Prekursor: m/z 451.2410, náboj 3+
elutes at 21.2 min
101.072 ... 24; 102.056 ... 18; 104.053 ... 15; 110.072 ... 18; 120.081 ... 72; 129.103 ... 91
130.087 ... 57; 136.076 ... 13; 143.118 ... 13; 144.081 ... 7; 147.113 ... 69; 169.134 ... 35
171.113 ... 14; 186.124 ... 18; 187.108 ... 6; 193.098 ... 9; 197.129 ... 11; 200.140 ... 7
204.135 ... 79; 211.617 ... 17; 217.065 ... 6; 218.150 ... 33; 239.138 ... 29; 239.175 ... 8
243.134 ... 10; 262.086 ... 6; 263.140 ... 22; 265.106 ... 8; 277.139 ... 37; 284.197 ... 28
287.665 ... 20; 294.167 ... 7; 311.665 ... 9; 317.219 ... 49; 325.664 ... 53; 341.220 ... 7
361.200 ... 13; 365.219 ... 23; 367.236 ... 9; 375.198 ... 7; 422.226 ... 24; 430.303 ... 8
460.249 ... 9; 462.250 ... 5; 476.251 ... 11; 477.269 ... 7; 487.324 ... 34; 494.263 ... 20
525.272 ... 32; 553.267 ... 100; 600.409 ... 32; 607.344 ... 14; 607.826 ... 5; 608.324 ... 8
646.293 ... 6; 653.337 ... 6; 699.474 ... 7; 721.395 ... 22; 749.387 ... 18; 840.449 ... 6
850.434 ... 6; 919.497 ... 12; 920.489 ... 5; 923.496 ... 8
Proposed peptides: {"M(ox)NVREVLEFAK": "very high"}
Bonds covered: 7 of 10
Protein's organism: Nitrospira moscoviensis
Labelled peaks: imm E = 102.056; imm M = 104.053; imm F = 120.081; y1-H2O = 129.103; y1-NH3 = 130.087; y1 = 147.113; y2-H2O = 200.140; y2 = 218.150; b2 = 262.086; y3 = 365.219; y4-H2O = 476.251; y4 = 494.263; y5 = 607.344; b5 = 646.293; b7-H2O = 840.449; b8-CH4SO = 923.496
Likely also present: HRAGMPVLGILGK (3+), giving y2 = 204.135; b2 = 294.167; y3 = 317.219; b4 = 422.226; y4 = 430.303; y5 = 487.324; b5 = 553.267; y6 = 600.409; y7 = 699.474; b7 = 749.387; b9 = 919.497

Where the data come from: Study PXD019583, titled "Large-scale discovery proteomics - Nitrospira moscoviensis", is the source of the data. The sample originates from Nitrospira moscoviensis. The digesting enzyme was trypsin. The mass spectrometer used for acquisition was Q Exactive.